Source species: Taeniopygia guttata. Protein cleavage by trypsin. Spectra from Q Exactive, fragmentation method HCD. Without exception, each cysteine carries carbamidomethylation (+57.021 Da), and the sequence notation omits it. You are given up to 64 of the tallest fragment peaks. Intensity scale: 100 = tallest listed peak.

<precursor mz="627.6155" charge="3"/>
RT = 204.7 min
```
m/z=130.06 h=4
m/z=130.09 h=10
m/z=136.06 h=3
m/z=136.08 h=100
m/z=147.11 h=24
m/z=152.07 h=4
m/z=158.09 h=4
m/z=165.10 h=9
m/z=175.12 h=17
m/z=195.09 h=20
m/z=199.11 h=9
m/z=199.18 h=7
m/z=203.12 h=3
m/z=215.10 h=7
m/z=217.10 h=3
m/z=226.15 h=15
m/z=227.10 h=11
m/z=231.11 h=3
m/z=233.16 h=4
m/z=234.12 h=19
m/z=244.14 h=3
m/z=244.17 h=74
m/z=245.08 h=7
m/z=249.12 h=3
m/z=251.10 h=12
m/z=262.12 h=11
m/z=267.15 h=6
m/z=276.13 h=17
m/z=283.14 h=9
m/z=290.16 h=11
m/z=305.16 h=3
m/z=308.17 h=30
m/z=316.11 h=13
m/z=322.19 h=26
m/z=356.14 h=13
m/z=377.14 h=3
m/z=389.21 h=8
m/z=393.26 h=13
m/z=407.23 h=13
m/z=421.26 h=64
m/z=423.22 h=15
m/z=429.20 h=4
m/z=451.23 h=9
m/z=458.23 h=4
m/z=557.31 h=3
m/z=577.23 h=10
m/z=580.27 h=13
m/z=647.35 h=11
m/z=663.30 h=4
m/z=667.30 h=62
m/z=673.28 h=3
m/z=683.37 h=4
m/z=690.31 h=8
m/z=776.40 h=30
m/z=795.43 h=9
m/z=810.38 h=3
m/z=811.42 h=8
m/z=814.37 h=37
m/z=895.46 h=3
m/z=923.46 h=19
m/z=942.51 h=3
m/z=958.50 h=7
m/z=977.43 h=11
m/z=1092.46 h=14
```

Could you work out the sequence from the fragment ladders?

The precursor at m/z 627.6155 with charge 3+ has a neutral mass of 1879.825 Da.

y ions in order from the C-terminus, measured from water plus a proton (19.018):
y1 175.12: +156.10 = R
y2 322.19: +147.07 = F
y3 451.23: +129.04 = E
y4 580.27: +129.04 = E
y5 667.30: +87.03 = S
y6 814.37: +147.07 = F
y7 977.43: +163.06 = Y
y8 1092.46: +115.03 = D
Intact peptide (MH+) less the final y ion: 788.37 = a stretch of undetermined residues

b series from the N-terminal end, starting value H+ (1.007):
b2 262.12: +261.11 = tentatively F + N, order unknown
b3 377.14: +115.02 = D
b5 577.23: +200.09 = tentatively A + E, order unknown
b6 690.31: +113.08 = L/I

The complement of y 1092.46 lies 99.07 from b 690.31: V

What the steps support is [261.11 Da]D[200.09 Da]LVDYFSEEFR; they leave the rest open. Read L as L or I.

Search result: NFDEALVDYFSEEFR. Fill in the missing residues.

NF accounts for the 261.11 gap (calc. 261.111).
EA accounts for the 200.09 gap (calc. 200.080).
Peptide mass: 1879.826 Da (calculated).

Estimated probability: 0.99
Peaks accounted for: 175.12 [y1]; 322.19 [y2]; 451.23 [y3]; 580.27 [y4]; 667.30 [y5]; 814.37 [y6]; 977.43 [y7]; 1092.46 [y8]; 262.12 [b2]; 377.14 [b3]; 577.23 [b5]; 690.31 [b6]; 158.09 [y1-17]; 305.16 [y2-17]; 673.28 [b6-17]; 234.12 [a2]; 316.11 [int(DEA)]; 429.20 [int(DEAL)]; 136.08 [Y immonium]